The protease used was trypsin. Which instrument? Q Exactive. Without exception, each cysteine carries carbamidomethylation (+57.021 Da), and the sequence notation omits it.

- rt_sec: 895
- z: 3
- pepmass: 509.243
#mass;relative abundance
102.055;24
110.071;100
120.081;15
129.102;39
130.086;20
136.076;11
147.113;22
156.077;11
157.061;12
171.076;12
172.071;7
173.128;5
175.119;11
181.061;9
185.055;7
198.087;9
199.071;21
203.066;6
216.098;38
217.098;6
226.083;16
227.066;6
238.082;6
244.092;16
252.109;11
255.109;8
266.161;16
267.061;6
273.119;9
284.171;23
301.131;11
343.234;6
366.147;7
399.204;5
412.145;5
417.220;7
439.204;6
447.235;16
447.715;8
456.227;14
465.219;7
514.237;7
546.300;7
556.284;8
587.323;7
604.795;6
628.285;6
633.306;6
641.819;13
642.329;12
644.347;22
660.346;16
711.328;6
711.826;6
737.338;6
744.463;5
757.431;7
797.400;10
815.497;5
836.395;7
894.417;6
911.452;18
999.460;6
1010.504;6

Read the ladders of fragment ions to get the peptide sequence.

The precursor's neutral mass is 1524.707 Da, given m/z 509.243 and charge 3+.

y series, read from the C-terminus, beginning at water plus a proton (19.018):
y1 147.113: +128.095 = K
y2 284.171: +137.058 = H
y3 447.235: +163.064 = Y
y4 546.300: +99.065 = V
y5 660.346: +114.046 = N
y6 797.400: +137.054 = H
y7 911.452: +114.052 = N
y8 1010.504: +99.052 = V
What is left from the last y ion to MH+: 515.21 = residues left unassigned

From these steps alone: <gap 515.21>VNHNVYHK.

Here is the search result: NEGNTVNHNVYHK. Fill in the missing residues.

515.21 = NEGNT (calculated 515.198)
Whole peptide: calculated 1524.707 Da, measured 1524.707.

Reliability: confident
Annotated peaks: y1 +K at 147.113 | y2 +H at 284.171 | y3 +Y at 447.235 | y4 +V at 546.300 | y5 +N at 660.346 | y6 +H at 797.400 | y6^2 at 399.204 | y7 +N at 911.452 | y7^2 at 456.227 | y8 +V at 1010.504 | y9^2 +T at 556.284 | y11^2 +GN at 641.819 | b2 +NE at 244.092 | y1-H2O at 129.102 | y1-NH3 at 130.086 | y2-H2O at 266.161 | y7-NH3 at 894.417 | y7-NH3^2 at 447.715 | y10-NH3^2 at 604.795 | y11-NH3^2 at 633.306 | b2-H2O at 226.083 | b2-NH3 at 227.066 | a2 at 216.098 | a3 at 273.119 | int. GN at 172.071 | int. NH at 252.109 | int. YH at 301.131 | int. VNHN at 465.219 | int. HNVY at 514.237 | E immonium at 102.055 | H immonium at 110.071 | Y immonium at 136.076